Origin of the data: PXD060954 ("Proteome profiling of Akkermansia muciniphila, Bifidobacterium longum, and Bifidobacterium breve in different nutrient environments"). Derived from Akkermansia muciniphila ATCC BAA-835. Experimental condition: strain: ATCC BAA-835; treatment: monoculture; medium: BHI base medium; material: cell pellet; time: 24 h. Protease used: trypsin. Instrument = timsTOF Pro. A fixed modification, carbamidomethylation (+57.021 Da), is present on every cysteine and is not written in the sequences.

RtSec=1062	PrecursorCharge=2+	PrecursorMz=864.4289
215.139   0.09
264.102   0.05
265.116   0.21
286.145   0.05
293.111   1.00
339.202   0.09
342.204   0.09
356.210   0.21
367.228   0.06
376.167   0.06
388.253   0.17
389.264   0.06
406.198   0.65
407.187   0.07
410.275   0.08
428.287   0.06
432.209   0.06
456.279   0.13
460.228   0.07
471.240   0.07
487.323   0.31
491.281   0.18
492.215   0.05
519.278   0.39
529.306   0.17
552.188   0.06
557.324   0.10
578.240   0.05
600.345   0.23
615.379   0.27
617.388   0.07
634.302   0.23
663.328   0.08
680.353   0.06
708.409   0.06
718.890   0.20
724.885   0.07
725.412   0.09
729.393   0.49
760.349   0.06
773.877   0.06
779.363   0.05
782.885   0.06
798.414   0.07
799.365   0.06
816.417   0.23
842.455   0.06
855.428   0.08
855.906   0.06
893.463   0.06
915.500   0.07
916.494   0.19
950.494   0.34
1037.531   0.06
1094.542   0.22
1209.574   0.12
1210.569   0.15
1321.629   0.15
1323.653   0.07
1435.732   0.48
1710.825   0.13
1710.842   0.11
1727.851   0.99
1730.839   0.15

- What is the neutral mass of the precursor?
  A neutral mass of 1726.843 Da follows from (m/z − 1.00728) × 2.

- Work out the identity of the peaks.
  b2 (293.111), b3 (406.198), y14 (1435.732), b4 (519.278), y9 (950.494), y5 (487.323), y6 (615.379), b5 (634.302), y11 (1094.542), a2 (265.116), a4 (491.281), y4 (388.253), y12 isotope (1210.569), y12 (1209.574), precursor-H2O^2 (855.428), int ELLD (471.240), precursor-NH3^2 (855.906), y10 (1037.531), y8 (893.463), b7-H2O (760.349), y15-H2O^2 (773.877), y15^2 (782.885)

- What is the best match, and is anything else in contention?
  {"YELLDGSGYN(+0.98)QVGIAK": "high, 98%"}

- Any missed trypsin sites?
  None were missed.

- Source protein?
  Verru_Chthon cassette protein A (Amuc_0172, B2ULX2), residues 624 to 639.

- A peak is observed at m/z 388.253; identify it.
  Identity of m/z 388.253: y4 - the last 4 residues (GIAK), charge 1+.

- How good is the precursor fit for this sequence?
  Expected m/z 864.4280; deviation +1.1 ppm.